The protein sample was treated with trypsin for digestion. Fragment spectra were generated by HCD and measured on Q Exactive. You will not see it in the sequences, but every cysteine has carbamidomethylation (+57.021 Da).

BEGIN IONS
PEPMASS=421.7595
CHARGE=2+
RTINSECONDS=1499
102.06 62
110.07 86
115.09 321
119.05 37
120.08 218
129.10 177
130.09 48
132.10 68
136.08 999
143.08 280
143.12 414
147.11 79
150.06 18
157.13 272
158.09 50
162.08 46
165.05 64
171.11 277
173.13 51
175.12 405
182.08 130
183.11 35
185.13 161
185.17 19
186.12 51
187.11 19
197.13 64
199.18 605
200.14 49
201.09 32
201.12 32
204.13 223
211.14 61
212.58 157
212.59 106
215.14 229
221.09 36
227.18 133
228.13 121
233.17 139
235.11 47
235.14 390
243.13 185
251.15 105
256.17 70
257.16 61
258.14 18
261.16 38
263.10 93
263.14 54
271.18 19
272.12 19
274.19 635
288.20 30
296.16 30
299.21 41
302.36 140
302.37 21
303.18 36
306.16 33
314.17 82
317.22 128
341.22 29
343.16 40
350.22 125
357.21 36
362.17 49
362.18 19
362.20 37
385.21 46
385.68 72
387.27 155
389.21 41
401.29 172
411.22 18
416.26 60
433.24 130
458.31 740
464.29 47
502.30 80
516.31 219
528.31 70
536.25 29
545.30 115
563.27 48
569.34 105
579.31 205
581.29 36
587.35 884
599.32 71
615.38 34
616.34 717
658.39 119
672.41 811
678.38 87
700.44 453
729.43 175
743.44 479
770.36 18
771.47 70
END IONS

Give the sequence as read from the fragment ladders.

With a charge of 2+, the precursor at m/z 421.7595 amounts to 841.504 Da as a neutral molecule.

From the C-terminus, the y series, with water plus one proton (19.018) as its origin:
y1 175.12: +156.10 = R
y2 274.19: +99.07 = V
y3 387.27: +113.08 = L/I
y4 458.31: +71.04 = A
y5 587.35: +129.04 = E
y6 700.44: +113.09 = L/I
y7 771.47: +71.03 = A
The whole peptide (MH+) lies 71.04 above the last y ion, matching A

b ions, from the N-terminus, starting at a proton (1.007):
b2 143.08: +142.07 = perhaps A + A
b3 256.17: +113.09 = L/I
b4 385.21: +129.04 = E

This spectrum was matched to AALEALVR, which has a computed mass of 841.502 Da. Telling L from I takes more than these masses.

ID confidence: confident, 99%
Interpreted peaks: 102.06: immonium E, 115.09: a2, 143.08: b2, 158.09: y1-NH3, 175.12: y1, 256.17: b3, 257.16: y2-NH3, 274.19: y2, 296.16: internal-ALE-H2O, 314.17: internal-ALE, 357.21: a4, 385.21: b4, 387.27: y3, 458.31: y4, 569.34: y5-H2O, 587.35: y5, 700.44: y6, 771.47: y7